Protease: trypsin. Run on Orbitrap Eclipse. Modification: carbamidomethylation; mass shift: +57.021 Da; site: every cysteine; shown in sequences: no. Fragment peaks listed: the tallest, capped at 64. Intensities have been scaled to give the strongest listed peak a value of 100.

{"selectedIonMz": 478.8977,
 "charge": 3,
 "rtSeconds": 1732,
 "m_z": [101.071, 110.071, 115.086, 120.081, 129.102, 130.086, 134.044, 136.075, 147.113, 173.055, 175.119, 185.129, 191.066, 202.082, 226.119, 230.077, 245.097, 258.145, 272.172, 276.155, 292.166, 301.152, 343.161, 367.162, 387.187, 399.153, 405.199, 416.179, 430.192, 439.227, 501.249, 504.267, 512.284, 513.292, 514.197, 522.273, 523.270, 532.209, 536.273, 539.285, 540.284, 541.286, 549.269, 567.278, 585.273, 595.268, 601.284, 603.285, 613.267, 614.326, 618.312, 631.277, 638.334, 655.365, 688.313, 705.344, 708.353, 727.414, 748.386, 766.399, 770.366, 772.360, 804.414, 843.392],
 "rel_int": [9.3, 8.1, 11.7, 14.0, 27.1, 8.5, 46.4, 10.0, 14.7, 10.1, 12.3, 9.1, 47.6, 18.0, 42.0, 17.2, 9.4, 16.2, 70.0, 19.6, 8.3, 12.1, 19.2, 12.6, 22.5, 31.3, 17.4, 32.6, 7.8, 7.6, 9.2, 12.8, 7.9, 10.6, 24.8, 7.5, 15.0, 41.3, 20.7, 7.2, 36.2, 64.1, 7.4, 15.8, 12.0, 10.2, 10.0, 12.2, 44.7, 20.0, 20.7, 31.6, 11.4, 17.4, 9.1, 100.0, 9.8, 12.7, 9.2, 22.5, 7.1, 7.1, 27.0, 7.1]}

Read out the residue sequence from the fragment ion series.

Precursor at m/z 478.8977 and 3+, hence neutral mass 1433.671 Da.

In the y series, reading runs from the C-terminus and begins at water plus a proton (19.018):
y1 147.113: +128.095 = K
y2 276.155: +129.042 = E
y3 405.199: +129.044 = E
y4 504.267: +99.068 = V
y5 618.312: +114.045 = N
y6 705.344: +87.032 = S
y7 804.414: +99.070 = V
Last y ion to MH+: 630.26 = an unread stretch

Series: b; read from: N-terminus; start: a proton (1.007):
b2 245.097: +244.090 = perhaps M(+15.99) + P (order unknown)
b 532.209: +287.112 = perhaps T + W (order unknown)
b 631.277: +99.068 = V

Together the steps give <gap 244.090><gap 287.112>VVSNVEEK, with each open stretch written as its mass.

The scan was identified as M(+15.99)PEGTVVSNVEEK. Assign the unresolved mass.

- M(+15.99)P: calculated 244.088, observed 244.090
- EGT: calculated 287.112, observed 287.112
Whole peptide: calculated 1433.671 Da, measured 1433.671.

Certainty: confident
Labelled peaks: y1-H2O (129.102), y1-NH3 (130.086), y1 (147.113), b2 (245.097), y2-H2O (258.145), y2 (276.155), VSN internal (301.152), NVE internal (343.161), b4-CH4SO (367.162), y3-H2O (387.187), y3 (405.199), SNVE internal (430.192), y4 (504.267), b5-H2O (514.197), y10-H2O++ (522.273), b5 (532.209), b6-CH4SO (567.278), y5-NH3 (601.284), a6 (603.285), b6-H2O (613.267), y5 (618.312), b6 (631.277), y6-NH3 (688.313), y6 (705.344), y7 (804.414)